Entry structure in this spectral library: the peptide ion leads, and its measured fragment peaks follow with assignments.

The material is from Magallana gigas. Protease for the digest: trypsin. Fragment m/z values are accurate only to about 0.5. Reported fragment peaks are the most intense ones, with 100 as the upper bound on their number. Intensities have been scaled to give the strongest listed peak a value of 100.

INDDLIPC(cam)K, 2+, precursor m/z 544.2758
186.03 1
228.13 3 b2
232.16 2
235.20 3
258.20 1
263.14 3
274.15 2
331.33 2
343.22 2
379.14 2
404.26 51 y3
405.27 5 y3 iso1
412.92 100
413.76 2
438.21 1
441.21 1
446.18 2
450.16 1
455.17 2
457.31 2
458.21 4 b4
472.27 1
478.14 3
486.00 3
492.11 1
492.86 2
494.08 1
499.16 1
505.00 9
508.22 1
509.17 1
512.92 2
516.25 1
517.27 7 y4
522.35 2
523.26 1
525.25 1
526.36 5
527.19 2
529.29 1
530.23 2
531.39 3
532.29 3
534.55 5
535.40 10 p-H2O++
537.29 15
538.03 1
550.38 2
553.28 1
554.20 3 b5-NH3
571.22 6 b5
572.26 1 b5 iso1
585.31 1
586.27 1
592.46 1
606.66 7
607.43 3
609.16 5
610.30 1
622.13 3
630.27 3 y5
631.41 1 y5 iso1
639.35 2
641.30 1
649.22 1
656.42 3
664.19 12
664.97 9
666.21 4
667.30 7 b6-NH3
668.35 2 b6-NH3 iso1
669.59 1
674.04 6
684.34 29 b6
685.36 7 b6 iso1
699.73 3
700.64 3
708.30 6
709.33 2
714.00 1
715.13 1
723.53 8
727.50 1
728.52 10
729.42 3
745.37 3 y6
756.20 2
757.10 2
824.50 12
825.45 4
855.40 7
856.36 4
857.37 1
860.39 12 y7
861.38 3 y7 iso1
941.35 1
974.38 3 y8
975.35 1 y8 iso1
Estimated confidence: almost certain, 99%

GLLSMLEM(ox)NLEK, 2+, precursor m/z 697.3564
258.21 6
276.21 10 y2
284.23 5 b3
344.25 7
371.27 16 b4
389.28 6 y3
402.30 10
484.26 20 b5-H2O
502.19 14 b5
503.29 21 y4
517.26 100
549.29 8
555.79 9 y9++
573.84 19
576.50 6
579.27 5
587.35 7 a6
588.39 7
595.15 10
597.36 15 b6-H2O
603.54 9
606.34 5
612.25 25 y10++
612.91 15
614.36 5
615.33 24 b6
616.36 6 b6 iso1
620.51 6
650.35 30 y5
651.33 7 y5 iso1
656.14 6
661.66 6
662.44 5
665.54 16
669.41 6
670.91 8
672.11 5
674.59 8
675.57 5
678.41 8
679.54 25
680.36 14
681.55 5
682.63 6
684.83 10
685.90 12
687.70 12
688.56 48 p-H2O++
689.38 5
726.43 8 b7-H2O
744.35 11 b7
751.41 6
761.34 6 y6-H2O
779.33 68 y6
780.34 18 y6 iso1
787.71 8
788.58 11
799.54 6
808.65 5
809.53 5
828.51 9
846.41 7
852.60 16
853.56 7
856.66 5
857.59 5
859.48 7
864.52 5
865.61 5
873.50 5 b8-H2O
874.37 5
891.47 16 b8
892.40 72 y7
893.46 24 y7 iso1
908.76 8
909.61 12
916.47 5
922.48 9
923.47 5
924.60 20
936.51 9
975.46 6
993.40 7
1005.38 7
1023.40 23 y8
1024.39 10 y8 iso1
1033.51 36
1053.46 5
1092.38 5 y9-H2O
1093.49 5
1100.44 5 b10-H2O
1101.43 7 b10-NH3
1110.42 41 y9
1111.43 15 y9 iso1
1118.46 19 b10
1119.47 11 b10 iso1
1146.66 5
1230.52 7 b11-NH3
1247.52 21 b11
1248.50 12 b11 iso1
Estimated confidence: almost certain, 99%

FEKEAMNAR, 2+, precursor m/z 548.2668
175.08 4 y1
249.16 7 a2
272.22 7
277.23 5
360.29 4 y3
387.28 6 b3-H2O
400.04 4
401.65 8
402.33 7
410.41 61 y7++
411.35 10
417.47 5
436.30 6
444.44 4
448.14 31
448.92 14
458.26 4
465.65 4
466.39 6
470.38 4
474.60 7
475.41 4
480.29 3
485.28 5
486.35 10
487.29 5
491.28 10 y4
492.26 8
495.51 6
496.36 5
497.31 11
498.40 6
499.48 5
500.40 3
501.33 4
502.29 4
503.36 4
504.31 10
505.35 10
506.38 4
508.56 5
509.39 8
510.47 5
511.80 7
513.13 8
514.28 6
515.34 5
516.36 12
517.46 11
518.46 5
519.34 4
520.35 5
521.40 9
522.49 7
524.03 5
525.10 5
525.99 4
526.97 11
527.92 6
528.92 4
530.41 30
531.30 62
532.28 24
533.27 16
534.29 18 b4
535.26 9
536.37 10
537.30 9
537.98 5
539.53 90 p-H2O++
540.43 100
541.20 7
542.41 15
562.23 26 y5
563.23 12 y5 iso1
564.21 4
599.39 9
605.35 5 b5
610.31 6
611.37 4
630.96 4
643.98 4
666.52 5
673.38 4 y6-H2O
679.16 5
691.33 40 y6
692.34 19 y6 iso1
693.34 6
709.94 9
727.36 4
767.20 6
819.40 18 y7
820.42 7 y7 iso1
821.41 4
826.24 5
834.33 4
868.41 5
895.38 11
896.32 4
921.40 6 b8
Estimated confidence: almost certain, 99%

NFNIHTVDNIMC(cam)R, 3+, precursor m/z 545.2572
175.15 2 y1
217.12 2
233.23 5
234.14 9 a2
261.22 4
262.12 7 b2
290.28 3
335.24 4 y2
399.79 5
404.58 2
405.29 2
413.69 3
443.50 2
458.76 3
466.21 42 y3
467.22 7 y3 iso1
471.33 4
485.92 3
488.53 2
500.50 2
501.65 2
504.59 3
505.73 2
507.39 5
509.33 3
510.45 4
511.43 3
513.53 3
514.39 4
518.39 4
519.81 8
522.81 3
524.27 3
527.48 11
528.31 18 b9++
529.31 2
530.27 3
531.47 3
533.19 22
534.08 15
535.57 11
536.59 17
538.28 2
553.68 2
562.14 4
564.46 2
567.59 3
569.27 4
570.88 11
572.10 2
573.37 4
576.34 14
578.68 2
579.33 3 y4
584.90 22 b10++
603.06 2
605.18 4
610.68 2
613.69 2
614.45 4
616.59 3
617.30 4
618.69 3
619.62 3
625.04 2
629.97 8 y10++
632.29 2
641.81 2
649.73 3
650.54 4
651.87 3
658.52 2
659.92 3
664.46 2
669.66 2
670.36 3
678.04 11 y11-H2O++
678.95 5
686.01 4
687.12 100 y11++
687.96 32
693.37 4 y5
694.44 3
702.51 5
710.57 4
711.56 3
717.04 2
743.70 2
744.50 3
756.93 9
759.48 2
760.54 7
761.38 2
765.58 37
766.42 4
808.28 7
826.46 2 b7
832.43 3
919.47 3
1055.44 3 b9
Estimated confidence: almost certain, 99%